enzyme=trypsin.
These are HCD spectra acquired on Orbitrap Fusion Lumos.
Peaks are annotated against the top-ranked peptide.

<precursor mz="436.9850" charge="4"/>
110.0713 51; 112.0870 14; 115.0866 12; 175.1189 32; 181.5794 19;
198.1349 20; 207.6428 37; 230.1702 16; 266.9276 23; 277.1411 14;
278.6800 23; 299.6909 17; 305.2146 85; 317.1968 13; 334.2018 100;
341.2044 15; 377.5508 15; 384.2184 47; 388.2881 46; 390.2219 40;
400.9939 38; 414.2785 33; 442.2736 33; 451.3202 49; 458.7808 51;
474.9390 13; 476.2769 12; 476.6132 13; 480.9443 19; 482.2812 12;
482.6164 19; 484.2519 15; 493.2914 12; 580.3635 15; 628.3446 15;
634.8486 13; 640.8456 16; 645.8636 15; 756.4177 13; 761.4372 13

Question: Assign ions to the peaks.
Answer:
  110.07 imm H
  112.09 imm R-NH3
  299.69 b2(2+)
  305.21 whole tag
  334.20 b3-H3PO4(2+)
  414.28 a1
  442.27 b1
  451.32 y1
  580.36 y2

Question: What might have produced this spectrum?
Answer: [+304.2071]-HRS[+79.9663]PM[+15.9949]REK[+304.2071], 0.99

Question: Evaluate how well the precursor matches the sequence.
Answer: Theory gives m/z 436.9848; the error is then +0.5 ppm.